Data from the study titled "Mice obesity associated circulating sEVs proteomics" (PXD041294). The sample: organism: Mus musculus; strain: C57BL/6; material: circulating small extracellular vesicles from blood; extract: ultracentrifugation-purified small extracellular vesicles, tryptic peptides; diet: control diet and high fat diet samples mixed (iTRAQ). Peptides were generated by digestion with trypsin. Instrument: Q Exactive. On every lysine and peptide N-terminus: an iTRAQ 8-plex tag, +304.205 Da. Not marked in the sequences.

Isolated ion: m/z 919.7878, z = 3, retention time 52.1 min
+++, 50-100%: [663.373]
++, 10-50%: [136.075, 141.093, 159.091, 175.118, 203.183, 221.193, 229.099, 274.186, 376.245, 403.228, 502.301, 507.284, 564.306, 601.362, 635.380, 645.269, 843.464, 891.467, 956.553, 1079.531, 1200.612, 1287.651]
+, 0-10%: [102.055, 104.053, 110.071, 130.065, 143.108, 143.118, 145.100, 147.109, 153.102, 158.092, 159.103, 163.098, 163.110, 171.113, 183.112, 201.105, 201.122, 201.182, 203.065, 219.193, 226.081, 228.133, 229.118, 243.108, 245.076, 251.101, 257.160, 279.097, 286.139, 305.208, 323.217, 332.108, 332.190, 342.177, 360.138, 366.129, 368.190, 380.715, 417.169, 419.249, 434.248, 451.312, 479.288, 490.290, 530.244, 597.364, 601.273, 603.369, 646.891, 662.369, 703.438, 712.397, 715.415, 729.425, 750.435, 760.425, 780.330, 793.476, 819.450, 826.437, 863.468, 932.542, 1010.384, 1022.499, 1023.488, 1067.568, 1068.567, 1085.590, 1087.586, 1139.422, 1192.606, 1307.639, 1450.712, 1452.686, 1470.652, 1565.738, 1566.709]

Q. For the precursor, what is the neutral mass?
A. First m/z − 1.00728, then × 3: 2756.342 Da.

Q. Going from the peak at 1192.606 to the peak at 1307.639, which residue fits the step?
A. The observed gap, 115.033, agrees with the residue mass of aspartate (D), 115.027.

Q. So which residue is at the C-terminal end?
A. R (arginine).

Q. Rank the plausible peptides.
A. AMGVPMMGLDYSDEINQVVEVR - 99%

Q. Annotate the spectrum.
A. [(663.373, "b4"), (564.306, "b3"), (136.075, "immonium Y"), (175.118, "y1"), (274.186, "y2"), (843.464, "y7"), (376.245, "b1"), (403.228, "y3"), (891.467, "b6"), (635.380, "a4"), (1287.651, "y11"), (502.301, "y4"), (645.269, "internal PMMGLD"), (507.284, "b2"), (956.553, "y8"), (601.362, "y5"), (1079.531, "b8"), (1200.612, "y10"), (229.099, "internal PM"), (104.053, "immonium M"), (1085.590, "y9"), (251.101, "internal YS"), (1022.499, "b7"), (729.425, "y6"), (243.108, "internal NQ"), (1307.639, "b10"), (201.105, "internal PM-CO"), (1450.712, "y12"), (1565.738, "y13"), (332.108, "internal SDE"), (158.092, "y1-NH3"), (245.076, "internal DE"), (203.065, "internal SD"), (342.177, "internal NQV"), (1192.606, "b9"), (279.097, "internal DY"), (760.425, "b5"), (102.055, "immonium E"), (1068.567, "y9-NH3"), (286.139, "internal GLD"), (257.160, "y2-NH3"), (143.118, "internal GL-CO"), (366.129, "internal DYS"), (360.138, "internal PMM"), (171.113, "internal GL"), (712.397, "y6-NH3"), (479.288, "a2"), (826.437, "y7-NH3"), (1067.568, "y9-H2O"), (201.122, "internal LD-CO"), (229.118, "internal LD"), (863.468, "a6"), (228.133, "internal IN"), (1452.686, "b11-H2O"), (530.244, "internal PMMGL")]